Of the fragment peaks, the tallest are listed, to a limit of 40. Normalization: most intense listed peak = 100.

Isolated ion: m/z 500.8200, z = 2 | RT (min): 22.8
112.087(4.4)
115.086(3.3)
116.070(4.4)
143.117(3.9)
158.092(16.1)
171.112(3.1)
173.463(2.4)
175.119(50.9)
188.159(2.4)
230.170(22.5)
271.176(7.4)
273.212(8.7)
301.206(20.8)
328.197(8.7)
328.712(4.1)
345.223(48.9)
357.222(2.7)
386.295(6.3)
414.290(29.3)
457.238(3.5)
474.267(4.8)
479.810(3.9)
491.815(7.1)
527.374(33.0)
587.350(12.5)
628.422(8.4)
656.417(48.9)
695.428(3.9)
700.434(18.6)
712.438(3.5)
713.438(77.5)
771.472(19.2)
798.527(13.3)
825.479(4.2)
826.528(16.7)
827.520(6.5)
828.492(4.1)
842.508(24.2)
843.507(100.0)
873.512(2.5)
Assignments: 175.12 is y_1 +R, 345.22 is y_3 +GI, 474.27 is y_4 +E, 587.35 is y_5 +I, 700.43 is y_6 +L, 301.21 is b_1 +(tmt)-A, 414.29 is b_2 +L, 527.37 is b_3 +I, 656.42 is b_4 +E, 713.44 is b_5 +G, 826.53 is b_6 +I, 158.09 is y_1-NH3, 271.18 is y_2-NH3, 328.20 is y_3-NH3, 457.24 is y_4-NH3, 695.43 is b_5-H2O, 273.21 is a_1, 386.30 is a_2, 628.42 is a_4, 798.53 is a_6, 491.82 is parent-H2O++, 143.12 is internal GI-CO, 171.11 is internal GI, 112.09 is immonium R-NH3, 230.17 is intact tag
Rank 1: (tmt)-ALIEGIR (75%); alternatively (tmt)-AILEGLR (10%); alternatively (tmt)-ALLEGLR (10%)
The sequence fits with Ile and with Leu.
Observed mass: 999.625 Da

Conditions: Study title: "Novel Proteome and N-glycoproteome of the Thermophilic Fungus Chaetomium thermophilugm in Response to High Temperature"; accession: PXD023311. The biological material was derived from Thermochaetoides thermophila. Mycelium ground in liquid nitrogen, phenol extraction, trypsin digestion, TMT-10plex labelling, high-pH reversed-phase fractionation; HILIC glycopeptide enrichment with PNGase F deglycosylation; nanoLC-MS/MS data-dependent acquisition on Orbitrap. Recorded for this sample: strain: CGMCC 3.17990; material: mycelium; medium: CCM medium; time: 3 days growth; temperature: 30, 50 and 55 °C mixed in one TMT set; fraction: 17. Digest: trypsin. Tandem mass spectra were obtained on Q Exactive Plus by means of HCD fragmentation.